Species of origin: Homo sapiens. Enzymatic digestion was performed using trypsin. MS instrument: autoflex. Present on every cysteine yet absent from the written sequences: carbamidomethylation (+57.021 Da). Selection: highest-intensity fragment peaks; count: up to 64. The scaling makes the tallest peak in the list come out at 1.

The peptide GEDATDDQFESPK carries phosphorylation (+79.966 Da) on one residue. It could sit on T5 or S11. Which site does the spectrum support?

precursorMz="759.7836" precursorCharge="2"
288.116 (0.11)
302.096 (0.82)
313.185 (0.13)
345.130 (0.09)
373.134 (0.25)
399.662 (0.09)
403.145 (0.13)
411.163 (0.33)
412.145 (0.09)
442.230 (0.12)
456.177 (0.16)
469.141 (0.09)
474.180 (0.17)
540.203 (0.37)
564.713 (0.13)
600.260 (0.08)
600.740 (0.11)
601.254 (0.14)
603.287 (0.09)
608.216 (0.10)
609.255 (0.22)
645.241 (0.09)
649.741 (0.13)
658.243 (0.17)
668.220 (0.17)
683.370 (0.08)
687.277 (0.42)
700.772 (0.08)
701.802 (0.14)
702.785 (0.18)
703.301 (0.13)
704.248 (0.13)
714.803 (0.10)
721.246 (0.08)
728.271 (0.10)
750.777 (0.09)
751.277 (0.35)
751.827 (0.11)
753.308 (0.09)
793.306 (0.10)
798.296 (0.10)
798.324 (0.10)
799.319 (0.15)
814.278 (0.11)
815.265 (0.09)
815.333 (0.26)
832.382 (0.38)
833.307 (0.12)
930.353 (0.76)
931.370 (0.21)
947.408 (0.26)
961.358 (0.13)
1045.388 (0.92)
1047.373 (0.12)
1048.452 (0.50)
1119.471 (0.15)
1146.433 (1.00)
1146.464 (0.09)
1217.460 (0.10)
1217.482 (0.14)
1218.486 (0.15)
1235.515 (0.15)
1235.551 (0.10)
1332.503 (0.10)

Site assignment: S11 (GEDATDDQFES[+79.9663]PK). Localization to S11 is in line with y5 at 687.277, y7 at 930.353 and y8 at 1045.388; localization to T5 is not.

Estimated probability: 99%
Ions assigned: 1146.43 y9, 1045.39 y8, 302.10 b3, 930.35 y7, 1048.45 y9-H3PO4, 687.28 y5, 832.38 y7-H3PO4, 540.20 y4, 751.28 prec-NH3 2+, 411.16 y3, 815.33 y6, 947.41 y8-H3PO4, 373.13 b4, 474.18 b5, 658.24 y11-NH3 2+, 456.18 b5-H2O, 1218.49 y10 isotope, 1217.48 y10, 403.15 internal-DATD, 313.19 y3-H3PO4, 564.71 y9-H2O 2+, 961.36 b9-H2O, 704.25 b7, 442.23 y4-H3PO4, 814.28 b8-H2O, 1332.50 y11, 798.30 y6-NH3, 815.27 b8-NH3, 750.78 prec-H2O 2+, 399.66 y6-NH3 2+